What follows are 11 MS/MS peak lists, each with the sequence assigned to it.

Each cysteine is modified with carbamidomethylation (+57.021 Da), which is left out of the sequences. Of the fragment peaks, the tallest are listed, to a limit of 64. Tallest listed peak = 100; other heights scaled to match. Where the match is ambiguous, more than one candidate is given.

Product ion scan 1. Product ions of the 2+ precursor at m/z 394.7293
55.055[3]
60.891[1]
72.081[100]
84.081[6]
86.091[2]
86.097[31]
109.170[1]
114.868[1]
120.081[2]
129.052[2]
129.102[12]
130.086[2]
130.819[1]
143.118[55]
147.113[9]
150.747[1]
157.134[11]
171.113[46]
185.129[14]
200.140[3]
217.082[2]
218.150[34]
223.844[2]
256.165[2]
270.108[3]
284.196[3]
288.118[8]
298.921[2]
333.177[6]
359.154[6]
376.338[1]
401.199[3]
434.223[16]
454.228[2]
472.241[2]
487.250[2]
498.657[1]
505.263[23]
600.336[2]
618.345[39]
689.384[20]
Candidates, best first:
- VALATDAK (0.99)
Monoisotopic mass: 787.4440 Da | Error: +0.1 ppm | Protein: Dihydrodipicolinate synthase (BJF96_g6072, A0A2J8C0U8) | Residues the ladder does not order: none
Peak identities:
55.055[3] (unknown)
60.891[1] (unknown)
72.081[100] (immonium V)
84.081[6] (immonium K-NH3)
86.091[2] (unknown)
86.097[31] (immonium L/I)
109.170[1] (unknown)
114.868[1] (unknown)
120.081[2] (unknown)
129.052[2] (unknown)
129.102[12] (y1-H2O)
130.086[2] (y1-NH3)
130.819[1] (unknown)
143.118[55] (a2)
147.113[9] (y1)
150.747[1] (unknown)
157.134[11] (AL-CO internal)
171.113[46] (b2)
185.129[14] (AL internal)
200.140[3] (y2-H2O)
217.082[2] (TD internal)
218.150[34] (y2)
223.844[2] (unknown)
256.165[2] (ALA internal)
270.108[3] (ATD-H2O internal)
284.196[3] (b3)
288.118[8] (ATD internal)
298.921[2] (unknown)
333.177[6] (y3)
359.154[6] (ATDA internal)
376.338[1] (unknown)
401.199[3] (unknown)
434.223[16] (y4)
454.228[2] (unknown)
472.241[2] (unknown)
487.250[2] (y5-H2O)
498.657[1] (unknown)
505.263[23] (y5)
600.336[2] (y6-H2O)
618.345[39] (y6)
689.384[20] (y7)

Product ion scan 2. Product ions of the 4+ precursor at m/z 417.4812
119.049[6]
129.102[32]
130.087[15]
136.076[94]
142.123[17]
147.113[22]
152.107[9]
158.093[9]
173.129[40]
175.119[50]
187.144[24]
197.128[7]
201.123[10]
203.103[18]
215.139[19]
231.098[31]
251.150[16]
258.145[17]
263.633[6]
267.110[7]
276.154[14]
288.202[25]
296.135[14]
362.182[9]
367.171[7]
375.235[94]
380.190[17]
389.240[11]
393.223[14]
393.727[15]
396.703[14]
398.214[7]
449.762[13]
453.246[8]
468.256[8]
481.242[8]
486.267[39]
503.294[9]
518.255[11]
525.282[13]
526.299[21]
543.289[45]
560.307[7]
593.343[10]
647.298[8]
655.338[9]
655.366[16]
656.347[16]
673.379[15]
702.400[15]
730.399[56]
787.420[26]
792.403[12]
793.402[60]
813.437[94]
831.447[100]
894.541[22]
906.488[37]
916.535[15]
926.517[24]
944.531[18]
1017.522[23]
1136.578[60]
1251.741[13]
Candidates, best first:
- TGHALLHTLYGQSLR (0.99)
Monoisotopic mass: 1665.8951 Da | Error: +0.4 ppm | Protein: Succinate dehydrogenase [ubiquinone] flavoprotein subunit, mitochondrial (BJF96_g2083, A0A2J8F223) | Residues the ladder does not order: T1-H3, Y10-G11
Peak identities:
119.049[6] (unknown)
129.102[32] (unknown)
130.087[15] (unknown)
136.076[94] (immonium Y)
142.123[17] (unknown)
147.113[22] (unknown)
152.107[9] (unknown)
158.093[9] (y1-NH3)
173.129[40] (SL-CO internal)
175.119[50] (y1)
187.144[24] (TL-CO internal)
197.128[7] (TL-H2O internal)
201.123[10] (SL internal)
203.103[18] (unknown)
215.139[19] (TL internal)
231.098[31] (unknown)
251.150[16] (LH internal)
258.145[17] (unknown)
263.633[6] (unknown)
267.110[7] (unknown)
276.154[14] (unknown)
288.202[25] (y2)
296.135[14] (b3)
362.182[9] (unknown)
367.171[7] (b4)
375.235[94] (y3)
380.190[17] (unknown)
389.240[11] (unknown)
393.223[14] (unknown)
393.727[15] (unknown)
396.703[14] (unknown)
398.214[7] (unknown)
449.762[13] (unknown)
453.246[8] (unknown)
468.256[8] (unknown)
481.242[8] (unknown)
486.267[39] (y4-NH3)
503.294[9] (y4)
518.255[11] (unknown)
525.282[13] (unknown)
526.299[21] (unknown)
543.289[45] (y5-NH3)
560.307[7] (unknown)
593.343[10] (b6)
647.298[8] (unknown)
655.338[9] (unknown)
655.366[16] (unknown)
656.347[16] (unknown)
673.379[15] (unknown)
702.400[15] (a7)
730.399[56] (b7)
787.420[26] (unknown)
792.403[12] (unknown)
793.402[60] (unknown)
813.437[94] (b8-H2O)
831.447[100] (b8)
894.541[22] (unknown)
906.488[37] (unknown)
916.535[15] (a9)
926.517[24] (b9-H2O)
944.531[18] (b9)
1017.522[23] (unknown)
1136.578[60] (unknown)
1251.741[13] (unknown)

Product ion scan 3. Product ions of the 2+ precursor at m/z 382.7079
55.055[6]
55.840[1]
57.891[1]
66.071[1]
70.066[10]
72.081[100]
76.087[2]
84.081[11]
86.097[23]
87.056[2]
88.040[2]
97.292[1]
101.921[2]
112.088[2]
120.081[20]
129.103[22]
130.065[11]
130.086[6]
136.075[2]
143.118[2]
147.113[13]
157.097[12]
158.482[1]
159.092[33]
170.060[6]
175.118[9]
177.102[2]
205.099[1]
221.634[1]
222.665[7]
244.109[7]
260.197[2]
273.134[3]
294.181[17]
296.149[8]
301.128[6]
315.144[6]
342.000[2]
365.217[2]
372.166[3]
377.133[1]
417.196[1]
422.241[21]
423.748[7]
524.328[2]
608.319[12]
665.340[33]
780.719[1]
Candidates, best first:
- VGWGAFK (0.99)
Monoisotopic mass: 763.4017 Da | Error: -0.6 ppm | Residues the ladder does not order: none
Peak identities:
55.055[6] (unknown)
55.840[1] (unknown)
57.891[1] (unknown)
66.071[1] (unknown)
70.066[10] (unknown)
72.081[100] (immonium V)
76.087[2] (unknown)
84.081[11] (immonium K-NH3)
86.097[23] (unknown)
87.056[2] (unknown)
88.040[2] (unknown)
97.292[1] (unknown)
101.921[2] (unknown)
112.088[2] (unknown)
120.081[20] (immonium F)
129.103[22] (a2)
130.065[11] (unknown)
130.086[6] (y1-NH3)
136.075[2] (unknown)
143.118[2] (unknown)
147.113[13] (y1)
157.097[12] (b2)
158.482[1] (unknown)
159.092[33] (immonium W)
170.060[6] (unknown)
175.118[9] (unknown)
177.102[2] (unknown)
205.099[1] (unknown)
221.634[1] (unknown)
222.665[7] (unknown)
244.109[7] (GW internal)
260.197[2] (unknown)
273.134[3] (unknown)
294.181[17] (y2)
296.149[8] (y5-NH3²⁺)
301.128[6] (GWG internal)
315.144[6] (WGA internal)
342.000[2] (unknown)
365.217[2] (y3)
372.166[3] (GWGA internal)
377.133[1] (unknown)
417.196[1] (unknown)
422.241[21] (y4)
423.748[7] (unknown)
524.328[2] (unknown)
608.319[12] (y5)
665.340[33] (y6)
780.719[1] (unknown)

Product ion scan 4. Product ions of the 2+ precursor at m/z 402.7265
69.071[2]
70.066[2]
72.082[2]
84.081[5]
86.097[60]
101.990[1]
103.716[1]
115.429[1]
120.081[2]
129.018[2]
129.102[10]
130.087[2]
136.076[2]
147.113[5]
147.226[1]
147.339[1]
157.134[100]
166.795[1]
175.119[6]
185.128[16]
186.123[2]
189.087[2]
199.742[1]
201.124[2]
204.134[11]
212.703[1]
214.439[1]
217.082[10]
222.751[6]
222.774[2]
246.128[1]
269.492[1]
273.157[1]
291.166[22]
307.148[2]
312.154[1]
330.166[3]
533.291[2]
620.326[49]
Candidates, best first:
- AISELSGK (0.95)
Monoisotopic mass: 803.4389 Da | Error: -0.5 ppm | Protein: RRM domain-containing protein (BJF96_g2511, A0A2J8FCL4) | Residues the ladder does not order: A1-I2, E4-L5
Peak identities:
69.071[2] (unknown)
70.066[2] (unknown)
72.082[2] (unknown)
84.081[5] (immonium K-NH3)
86.097[60] (immonium L/I)
101.990[1] (unknown)
103.716[1] (unknown)
115.429[1] (unknown)
120.081[2] (unknown)
129.018[2] (unknown)
129.102[10] (y1-H2O)
130.087[2] (y1-NH3)
136.076[2] (unknown)
147.113[5] (y1)
147.226[1] (unknown)
147.339[1] (unknown)
157.134[100] (a2)
166.795[1] (unknown)
175.119[6] (unknown)
185.128[16] (b2)
186.123[2] (y2-H2O)
189.087[2] (SE-CO internal)
199.742[1] (unknown)
201.124[2] (IS internal)
204.134[11] (y2)
212.703[1] (unknown)
214.439[1] (unknown)
217.082[10] (SE internal)
222.751[6] (unknown)
222.774[2] (unknown)
246.128[1] (unknown)
269.492[1] (unknown)
273.157[1] (y3-H2O)
291.166[22] (y3)
307.148[2] (unknown)
312.154[1] (ISE-H2O internal)
330.166[3] (ISE internal)
533.291[2] (y5)
620.326[49] (y6)

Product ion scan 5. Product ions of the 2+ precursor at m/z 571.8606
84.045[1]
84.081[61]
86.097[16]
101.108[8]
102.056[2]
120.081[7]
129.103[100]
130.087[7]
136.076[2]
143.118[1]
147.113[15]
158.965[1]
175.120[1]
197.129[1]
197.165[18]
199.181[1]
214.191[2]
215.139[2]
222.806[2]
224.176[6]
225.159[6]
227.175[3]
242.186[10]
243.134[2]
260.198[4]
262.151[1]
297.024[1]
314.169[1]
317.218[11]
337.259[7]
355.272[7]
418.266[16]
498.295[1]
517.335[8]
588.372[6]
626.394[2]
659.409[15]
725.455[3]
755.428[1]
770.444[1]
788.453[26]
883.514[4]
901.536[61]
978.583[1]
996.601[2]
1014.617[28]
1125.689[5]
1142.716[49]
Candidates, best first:
- KLLEAAVTGLK (0.99)
Monoisotopic mass: 1141.7071 Da | Error: -0.4 ppm | Residues the ladder does not order: none
Peak identities:
84.045[1] (immonium E-H2O)
84.081[61] (immonium K-NH3)
86.097[16] (immonium L/I)
101.108[8] (a1)
102.056[2] (immonium E)
120.081[7] (unknown)
129.103[100] (y1-H2O)
130.087[7] (y1-NH3)
136.076[2] (unknown)
143.118[1] (unknown)
147.113[15] (y1)
158.965[1] (unknown)
175.120[1] (unknown)
197.129[1] (unknown)
197.165[18] (unknown)
199.181[1] (LL-CO internal)
214.191[2] (a2)
215.139[2] (LE-CO internal)
222.806[2] (unknown)
224.176[6] (b2-H2O)
225.159[6] (b2-NH3)
227.175[3] (LL internal)
242.186[10] (b2)
243.134[2] (LE internal)
260.198[4] (y2)
262.151[1] (unknown)
297.024[1] (unknown)
314.169[1] (LEA internal)
317.218[11] (y3)
337.259[7] (b3-H2O)
355.272[7] (b3)
418.266[16] (y4)
498.295[1] (unknown)
517.335[8] (y5)
588.372[6] (y6)
626.394[2] (b6)
659.409[15] (y7)
725.455[3] (b7)
755.428[1] (unknown)
770.444[1] (y8-H2O)
788.453[26] (y8)
883.514[4] (unknown)
901.536[61] (y9)
978.583[1] (unknown)
996.601[2] (b10)
1014.617[28] (y10)
1125.689[5] (unknown)
1142.716[49] (prec)

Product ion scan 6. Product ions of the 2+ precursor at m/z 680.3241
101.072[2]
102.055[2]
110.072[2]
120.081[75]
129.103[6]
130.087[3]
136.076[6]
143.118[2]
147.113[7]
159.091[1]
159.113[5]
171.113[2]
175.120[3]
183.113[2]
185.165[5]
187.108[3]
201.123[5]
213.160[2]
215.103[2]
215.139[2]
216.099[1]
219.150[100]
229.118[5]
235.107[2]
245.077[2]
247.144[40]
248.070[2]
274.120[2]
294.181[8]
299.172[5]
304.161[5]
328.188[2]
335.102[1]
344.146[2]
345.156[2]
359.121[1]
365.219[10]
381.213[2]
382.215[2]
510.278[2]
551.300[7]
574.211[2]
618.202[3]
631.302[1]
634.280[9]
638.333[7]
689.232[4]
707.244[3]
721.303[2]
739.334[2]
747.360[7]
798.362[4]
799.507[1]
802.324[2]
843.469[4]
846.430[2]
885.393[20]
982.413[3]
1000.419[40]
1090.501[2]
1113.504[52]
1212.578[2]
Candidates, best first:
- FVIDSCSWAFK (0.99)
Monoisotopic mass: 1358.6329 Da | Error: +0.5 ppm | Protein: Importin N-terminal domain-containing protein (BJF96_g6232, A0A444RYN2) | Residues the ladder does not order: none
Peak identities:
101.072[2] (unknown)
102.055[2] (unknown)
110.072[2] (unknown)
120.081[75] (immonium F)
129.103[6] (y1-H2O)
130.087[3] (y1-NH3)
136.076[6] (unknown)
143.118[2] (unknown)
147.113[7] (y1)
159.091[1] (immonium W)
159.113[5] (unknown)
171.113[2] (unknown)
175.120[3] (unknown)
183.113[2] (unknown)
185.165[5] (VI-CO internal)
187.108[3] (unknown)
201.123[5] (ID-CO internal)
213.160[2] (VI internal)
215.103[2] (unknown)
215.139[2] (unknown)
216.099[1] (unknown)
219.150[100] (a2)
229.118[5] (ID internal)
235.107[2] (unknown)
245.077[2] (unknown)
247.144[40] (b2)
248.070[2] (SC internal)
274.120[2] (SW internal)
294.181[8] (y2)
299.172[5] (unknown)
304.161[5] (unknown)
328.188[2] (VID internal)
335.102[1] (SCS internal)
344.146[2] (unknown)
345.156[2] (SWA internal)
359.121[1] (unknown)
365.219[10] (y3)
381.213[2] (unknown)
382.215[2] (unknown)
510.278[2] (unknown)
551.300[7] (y4)
574.211[2] (unknown)
618.202[3] (unknown)
631.302[1] (unknown)
634.280[9] (unknown)
638.333[7] (y5)
689.232[4] (unknown)
707.244[3] (unknown)
721.303[2] (unknown)
739.334[2] (unknown)
747.360[7] (unknown)
798.362[4] (y6)
799.507[1] (unknown)
802.324[2] (unknown)
843.469[4] (unknown)
846.430[2] (unknown)
885.393[20] (y7)
982.413[3] (y8-H2O)
1000.419[40] (y8)
1090.501[2] (unknown)
1113.504[52] (y9)
1212.578[2] (y10)

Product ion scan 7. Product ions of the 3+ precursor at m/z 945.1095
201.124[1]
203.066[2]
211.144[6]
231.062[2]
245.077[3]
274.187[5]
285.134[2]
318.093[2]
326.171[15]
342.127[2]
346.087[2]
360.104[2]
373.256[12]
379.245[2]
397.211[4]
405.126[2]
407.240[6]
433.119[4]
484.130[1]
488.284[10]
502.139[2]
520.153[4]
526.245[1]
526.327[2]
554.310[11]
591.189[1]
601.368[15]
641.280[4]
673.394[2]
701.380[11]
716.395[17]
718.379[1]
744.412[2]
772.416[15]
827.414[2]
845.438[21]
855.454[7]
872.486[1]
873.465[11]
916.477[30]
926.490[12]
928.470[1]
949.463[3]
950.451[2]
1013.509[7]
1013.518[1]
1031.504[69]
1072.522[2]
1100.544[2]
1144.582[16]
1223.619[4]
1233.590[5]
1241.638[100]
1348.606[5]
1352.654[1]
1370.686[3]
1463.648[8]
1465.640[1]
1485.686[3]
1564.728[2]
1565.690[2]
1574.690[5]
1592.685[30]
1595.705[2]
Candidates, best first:
- GVIHFFATASSDDDEPIDAEDIDVVR (0.99)
Monoisotopic mass: 2832.3090 Da | Error: -0.8 ppm | Protein: Sulfite reductase [NADPH] subunit beta (BJF96_g9088, A0A2J8D6Q7) | Residues the ladder does not order: G1-H4, A9-D12, V25-R26
Peak identities:
201.124[1] (unknown)
203.066[2] (SD internal)
211.144[6] (PI internal)
231.062[2] (DD internal)
245.077[3] (DE internal)
274.187[5] (y2)
285.134[2] (HF internal)
318.093[2] (SDD internal)
326.171[15] (PID internal)
342.127[2] (DEP internal)
346.087[2] (DDD internal)
360.104[2] (DDE internal)
373.256[12] (y3)
379.245[2] (a4)
397.211[4] (PIDA internal)
405.126[2] (SSDD internal)
407.240[6] (b4)
433.119[4] (SDDD internal)
484.130[1] (unknown)
488.284[10] (y4)
502.139[2] (unknown)
520.153[4] (unknown)
526.245[1] (unknown)
526.327[2] (unknown)
554.310[11] (b5)
591.189[1] (unknown)
601.368[15] (y5)
641.280[4] (PIDAED internal)
673.394[2] (unknown)
701.380[11] (b6)
716.395[17] (y6)
718.379[1] (unknown)
744.412[2] (unknown)
772.416[15] (b7)
827.414[2] (unknown)
845.438[21] (y7)
855.454[7] (b8-H2O)
872.486[1] (unknown)
873.465[11] (b8)
916.477[30] (y8)
926.490[12] (b9-H2O)
928.470[1] (unknown)
949.463[3] (unknown)
950.451[2] (unknown)
1013.509[7] (unknown)
1013.518[1] (b10-H2O)
1031.504[69] (y9)
1072.522[2] (unknown)
1100.544[2] (unknown)
1144.582[16] (y10)
1223.619[4] (y11-H2O)
1233.590[5] (b12)
1241.638[100] (y11)
1348.606[5] (unknown)
1352.654[1] (unknown)
1370.686[3] (y12)
1463.648[8] (b14)
1465.640[1] (unknown)
1485.686[3] (unknown)
1564.728[2] (unknown)
1565.690[2] (unknown)
1574.690[5] (b15-H2O)
1592.685[30] (b15)
1595.705[2] (unknown)

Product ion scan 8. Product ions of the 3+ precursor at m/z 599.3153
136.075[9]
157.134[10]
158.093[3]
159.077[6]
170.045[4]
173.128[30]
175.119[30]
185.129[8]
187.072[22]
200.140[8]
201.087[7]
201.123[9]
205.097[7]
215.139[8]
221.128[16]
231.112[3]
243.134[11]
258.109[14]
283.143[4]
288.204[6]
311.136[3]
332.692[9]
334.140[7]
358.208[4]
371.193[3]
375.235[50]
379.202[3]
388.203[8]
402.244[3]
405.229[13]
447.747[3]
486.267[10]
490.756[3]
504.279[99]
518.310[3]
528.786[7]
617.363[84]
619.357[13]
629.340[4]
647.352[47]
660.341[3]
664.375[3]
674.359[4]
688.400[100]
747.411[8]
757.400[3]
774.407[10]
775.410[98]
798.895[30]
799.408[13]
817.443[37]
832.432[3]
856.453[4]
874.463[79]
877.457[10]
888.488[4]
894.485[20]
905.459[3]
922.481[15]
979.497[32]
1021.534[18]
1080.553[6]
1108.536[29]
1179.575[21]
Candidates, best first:
- TFRLEQFGEALESIR (0.99)
Monoisotopic mass: 1794.9264 Da | Error: -1.3 ppm | Protein: Enoyl reductase (ER) domain-containing protein (BJF96_g212, A0A2J8F1L9) | Residues the ladder does not order: T1-F2
Peak identities:
136.075[9] (unknown)
157.134[10] (AL-CO internal)
158.093[3] (y1-NH3)
159.077[6] (GE-CO internal)
170.045[4] (unknown)
173.128[30] (SI-CO internal)
175.119[30] (y1)
185.129[8] (AL internal)
187.072[22] (GE internal)
200.140[8] (unknown)
201.087[7] (EA internal)
201.123[9] (SI internal)
205.097[7] (FG internal)
215.139[8] (LE-CO internal)
221.128[16] (a2)
231.112[3] (b2-H2O)
243.134[11] (LE internal)
258.109[14] (EQ internal)
283.143[4] (unknown)
288.204[6] (y2)
311.136[3] (unknown)
332.692[9] (unknown)
334.140[7] (FGE internal)
358.208[4] (y3-NH3)
371.193[3] (LEQ internal)
375.235[50] (y3)
379.202[3] (b6-H2O²⁺)
388.203[8] (unknown)
402.244[3] (unknown)
405.229[13] (b3)
447.747[3] (unknown)
486.267[10] (y4-H2O)
490.756[3] (unknown)
504.279[99] (y4)
518.310[3] (b4)
528.786[7] (unknown)
617.363[84] (y5)
619.357[13] (a5)
629.340[4] (b5-H2O)
647.352[47] (b5)
660.341[3] (unknown)
664.375[3] (unknown)
674.359[4] (unknown)
688.400[100] (y6)
747.411[8] (a6)
757.400[3] (b6-H2O)
774.407[10] (y13²⁺)
775.410[98] (b6)
798.895[30] (unknown)
799.408[13] (unknown)
817.443[37] (y7)
832.432[3] (unknown)
856.453[4] (y8-H2O)
874.463[79] (y8)
877.457[10] (unknown)
888.488[4] (unknown)
894.485[20] (a7)
905.459[3] (b7-NH3)
922.481[15] (b7)
979.497[32] (b8)
1021.534[18] (y9)
1080.553[6] (a9)
1108.536[29] (b9)
1179.575[21] (b10)

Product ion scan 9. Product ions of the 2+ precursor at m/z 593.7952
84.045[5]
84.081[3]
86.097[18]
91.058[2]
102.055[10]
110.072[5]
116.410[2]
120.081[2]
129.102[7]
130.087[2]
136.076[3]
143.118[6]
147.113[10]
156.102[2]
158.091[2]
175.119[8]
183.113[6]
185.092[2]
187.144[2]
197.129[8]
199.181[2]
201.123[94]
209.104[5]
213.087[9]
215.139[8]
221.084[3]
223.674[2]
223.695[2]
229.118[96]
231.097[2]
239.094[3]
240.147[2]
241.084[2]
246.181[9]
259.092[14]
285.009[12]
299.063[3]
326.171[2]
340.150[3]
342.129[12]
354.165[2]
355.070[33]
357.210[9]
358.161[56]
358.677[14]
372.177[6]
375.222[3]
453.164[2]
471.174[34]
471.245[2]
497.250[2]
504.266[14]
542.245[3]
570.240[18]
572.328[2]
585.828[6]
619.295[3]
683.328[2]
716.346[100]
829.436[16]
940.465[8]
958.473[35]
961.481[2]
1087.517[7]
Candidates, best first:
- VEELPDEEVK (0.99)
Monoisotopic mass: 1185.5765 Da | Error: -0.5 ppm | Residues the ladder does not order: none
Peak identities:
84.045[5] (immonium E-H2O)
84.081[3] (immonium K-NH3)
86.097[18] (immonium L/I)
91.058[2] (unknown)
102.055[10] (immonium E)
110.072[5] (unknown)
116.410[2] (unknown)
120.081[2] (unknown)
129.102[7] (y1-H2O)
130.087[2] (y1-NH3)
136.076[3] (unknown)
143.118[6] (unknown)
147.113[10] (y1)
156.102[2] (unknown)
158.091[2] (unknown)
175.119[8] (unknown)
183.113[6] (unknown)
185.092[2] (PD-CO internal)
187.144[2] (unknown)
197.129[8] (unknown)
199.181[2] (unknown)
201.123[94] (a2)
209.104[5] (unknown)
213.087[9] (PD internal)
215.139[8] (unknown)
221.084[3] (unknown)
223.674[2] (unknown)
223.695[2] (unknown)
229.118[96] (b2)
231.097[2] (EE-CO internal)
239.094[3] (unknown)
240.147[2] (unknown)
241.084[2] (EE-H2O internal)
246.181[9] (y2)
259.092[14] (EE internal)
285.009[12] (unknown)
299.063[3] (unknown)
326.171[2] (LPD internal)
340.150[3] (b3-H2O)
342.129[12] (PDE internal)
354.165[2] (EEL-H2O internal)
355.070[33] (unknown)
357.210[9] (y3-H2O)
358.161[56] (b3)
358.677[14] (y6²⁺)
372.177[6] (EEL internal)
375.222[3] (y3)
453.164[2] (unknown)
471.174[34] (PDEE internal)
471.245[2] (b4)
497.250[2] (unknown)
504.266[14] (y4)
542.245[3] (unknown)
570.240[18] (PDEEV internal)
572.328[2] (unknown)
585.828[6] (unknown)
619.295[3] (y5)
683.328[2] (b6)
716.346[100] (y6)
829.436[16] (y7)
940.465[8] (y8-H2O)
958.473[35] (y8)
961.481[2] (unknown)
1087.517[7] (y9)

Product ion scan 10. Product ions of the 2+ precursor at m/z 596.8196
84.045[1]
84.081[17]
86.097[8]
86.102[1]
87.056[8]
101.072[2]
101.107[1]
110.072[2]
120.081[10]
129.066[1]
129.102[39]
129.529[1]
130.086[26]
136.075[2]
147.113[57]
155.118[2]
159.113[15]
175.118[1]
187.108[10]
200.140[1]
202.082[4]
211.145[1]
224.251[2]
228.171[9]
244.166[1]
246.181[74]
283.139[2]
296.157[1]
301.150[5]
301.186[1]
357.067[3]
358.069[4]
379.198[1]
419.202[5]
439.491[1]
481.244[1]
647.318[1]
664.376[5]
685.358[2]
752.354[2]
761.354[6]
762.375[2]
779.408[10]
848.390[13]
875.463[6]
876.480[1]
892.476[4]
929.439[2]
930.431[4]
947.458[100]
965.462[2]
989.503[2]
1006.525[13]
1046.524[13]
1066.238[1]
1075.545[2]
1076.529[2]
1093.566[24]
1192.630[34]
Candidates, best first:
- VSNLDRFDVK (0.99)
Monoisotopic mass: 1191.6248 Da | Error: -0.1 ppm | Protein: Catalase-peroxidase (katG, A0A2J8CR15) | Residues the ladder does not order: F7-D8
Peak identities:
84.045[1] (unknown)
84.081[17] (immonium K-NH3)
86.097[8] (immonium L/I)
86.102[1] (unknown)
87.056[8] (immonium N)
101.072[2] (unknown)
101.107[1] (immonium K)
110.072[2] (unknown)
120.081[10] (immonium F)
129.066[1] (unknown)
129.102[39] (y1-H2O)
129.529[1] (unknown)
130.086[26] (y1-NH3)
136.075[2] (unknown)
147.113[57] (y1)
155.118[2] (unknown)
159.113[15] (a2)
175.118[1] (unknown)
187.108[10] (b2)
200.140[1] (unknown)
202.082[4] (SN internal)
211.145[1] (unknown)
224.251[2] (unknown)
228.171[9] (y2-H2O)
244.166[1] (unknown)
246.181[74] (y2)
283.139[2] (b3-H2O)
296.157[1] (unknown)
301.150[5] (b3)
301.186[1] (unknown)
357.067[3] (unknown)
358.069[4] (unknown)
379.198[1] (unknown)
419.202[5] (DRF internal)
439.491[1] (unknown)
481.244[1] (unknown)
647.318[1] (unknown)
664.376[5] (y5)
685.358[2] (b6)
752.354[2] (unknown)
761.354[6] (unknown)
762.375[2] (y6-NH3)
779.408[10] (y6)
848.390[13] (unknown)
875.463[6] (y7-NH3)
876.480[1] (unknown)
892.476[4] (unknown)
929.439[2] (b8-H2O)
930.431[4] (b8-NH3)
947.458[100] (b8)
965.462[2] (unknown)
989.503[2] (y8-NH3)
1006.525[13] (y8)
1046.524[13] (b9)
1066.238[1] (unknown)
1075.545[2] (y9-H2O)
1076.529[2] (y9-NH3)
1093.566[24] (y9)
1192.630[34] (prec)

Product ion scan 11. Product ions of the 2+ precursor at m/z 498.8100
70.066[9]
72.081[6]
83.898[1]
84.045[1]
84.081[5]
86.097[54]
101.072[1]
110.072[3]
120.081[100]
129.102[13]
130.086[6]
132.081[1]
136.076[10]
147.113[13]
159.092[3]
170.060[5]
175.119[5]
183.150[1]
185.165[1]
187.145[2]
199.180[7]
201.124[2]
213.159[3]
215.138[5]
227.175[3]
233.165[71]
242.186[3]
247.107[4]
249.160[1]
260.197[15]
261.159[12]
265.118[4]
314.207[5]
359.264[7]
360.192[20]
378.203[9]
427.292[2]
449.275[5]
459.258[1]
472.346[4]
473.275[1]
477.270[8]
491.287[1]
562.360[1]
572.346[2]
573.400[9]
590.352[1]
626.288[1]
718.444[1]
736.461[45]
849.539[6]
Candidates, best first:
- FLYTLVLK (0.99)
Monoisotopic mass: 995.6056 Da | Error: -0.1 ppm | Protein: 60S ribosomal protein L38 (BJF96_g6212, A0A2J8DC25) | Residues the ladder does not order: none
Peak identities:
70.066[9] (unknown)
72.081[6] (immonium V)
83.898[1] (unknown)
84.045[1] (unknown)
84.081[5] (immonium K-NH3)
86.097[54] (immonium L/I)
101.072[1] (unknown)
110.072[3] (unknown)
120.081[100] (immonium F)
129.102[13] (y1-H2O)
130.086[6] (y1-NH3)
132.081[1] (unknown)
136.076[10] (immonium Y)
147.113[13] (y1)
159.092[3] (unknown)
170.060[5] (unknown)
175.119[5] (unknown)
183.150[1] (unknown)
185.165[1] (LV-CO internal)
187.145[2] (TL-CO internal)
199.180[7] (unknown)
201.124[2] (unknown)
213.159[3] (LV internal)
215.138[5] (TL internal)
227.175[3] (unknown)
233.165[71] (a2)
242.186[3] (y2-H2O)
247.107[4] (YT-H2O internal)
249.160[1] (unknown)
260.197[15] (y2)
261.159[12] (b2)
265.118[4] (YT internal)
314.207[5] (TLV internal)
359.264[7] (y3)
360.192[20] (LYT-H2O internal)
378.203[9] (LYT internal)
427.292[2] (TLVL internal)
449.275[5] (unknown)
459.258[1] (unknown)
472.346[4] (y4)
473.275[1] (unknown)
477.270[8] (YTLV internal)
491.287[1] (LYTL internal)
562.360[1] (unknown)
572.346[2] (unknown)
573.400[9] (y5)
590.352[1] (unknown)
626.288[1] (unknown)
718.444[1] (y6-H2O)
736.461[45] (y6)
849.539[6] (y7)

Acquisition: Organism: Verticillium dahliae JR2. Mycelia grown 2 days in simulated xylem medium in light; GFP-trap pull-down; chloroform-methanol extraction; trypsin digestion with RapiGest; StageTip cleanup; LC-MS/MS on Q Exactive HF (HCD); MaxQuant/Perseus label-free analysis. The protease here was trypsin. For these measurements the instrument was Q Exactive HF. Processing: isotope clusters collapsed and converted to charge 1; other peaks left as measured.